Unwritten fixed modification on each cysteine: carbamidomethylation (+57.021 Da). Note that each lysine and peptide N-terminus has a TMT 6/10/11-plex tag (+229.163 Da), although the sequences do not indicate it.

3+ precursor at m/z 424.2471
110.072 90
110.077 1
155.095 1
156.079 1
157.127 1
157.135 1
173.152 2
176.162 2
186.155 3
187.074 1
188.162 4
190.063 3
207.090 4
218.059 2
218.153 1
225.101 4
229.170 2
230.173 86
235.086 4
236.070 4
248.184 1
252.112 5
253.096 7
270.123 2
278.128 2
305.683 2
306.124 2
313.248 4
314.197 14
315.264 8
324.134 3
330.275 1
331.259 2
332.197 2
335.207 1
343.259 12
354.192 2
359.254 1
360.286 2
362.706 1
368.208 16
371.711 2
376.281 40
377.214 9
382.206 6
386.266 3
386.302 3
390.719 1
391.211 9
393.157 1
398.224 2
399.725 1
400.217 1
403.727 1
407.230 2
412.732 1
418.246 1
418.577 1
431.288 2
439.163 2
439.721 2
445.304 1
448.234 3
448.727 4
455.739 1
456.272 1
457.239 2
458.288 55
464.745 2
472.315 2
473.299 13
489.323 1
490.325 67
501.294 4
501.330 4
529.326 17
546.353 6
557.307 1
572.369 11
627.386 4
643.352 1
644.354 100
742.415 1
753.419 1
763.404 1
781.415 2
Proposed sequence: LDADHNK
Assignment confidence: 99%
Mods: only the fixed ones; Calculated monoisotopic mass: 1269.7083 Da; Protein: Glutamine--tRNA ligase (glnS, B8G0E0); Organism: Desulfitobacterium hafniense; Measured neutral mass: 1269.719 Da; Order taken from the database: none
Fragment matches:
- 644.354: b4+
- 110.072: Imm-H
- 230.173: whole tag
- 490.325: y2+
- 458.288: b2+
- 376.281: y1+
- 529.326: b3+
- 314.197: y3++
- 473.299: y2-NH3+
- 343.259: b1+
- 391.211: b5++
- 315.264: a1+
- 253.096: internal DH
- 382.206: b5-H2O++
- 252.112: internal HN
- 501.330: a3+
- 627.386: y3+
- 225.101: internal DH-CO
- 448.234: b6++
- 324.134: internal ADH
- 305.683: y3-NH3++
- 439.163: internal DADH
- 398.224: y5-H2O++
- 781.415: b5+
- 464.745: y6++
- 472.315: y2-H2O+
- 407.230: y5++
- 439.721: b6-NH3++
- 371.711: y4++
- 359.254: y1-NH3+
- 418.577: precursor-NH3+++
- 753.419: a5+
- 763.404: b5-H2O+
- 742.415: y4+
- 418.246: precursor-H2O+++
- 455.739: y6-H2O++
- 187.074: internal DA
- 362.706: y4-H2O++

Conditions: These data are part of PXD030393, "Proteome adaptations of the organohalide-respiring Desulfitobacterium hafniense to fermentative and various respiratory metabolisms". Sample: Desulfitobacterium hafniense DCB-2. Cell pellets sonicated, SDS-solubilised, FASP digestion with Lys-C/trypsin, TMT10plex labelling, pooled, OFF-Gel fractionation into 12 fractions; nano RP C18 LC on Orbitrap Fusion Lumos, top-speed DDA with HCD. Sample conditions: strain: DCB-2; material: cells; extract: OFF-Gel peptide fraction; fraction: 05. The digestion used trypsin. Instrument and fragmentation method: Orbitrap Fusion Lumos, HCD.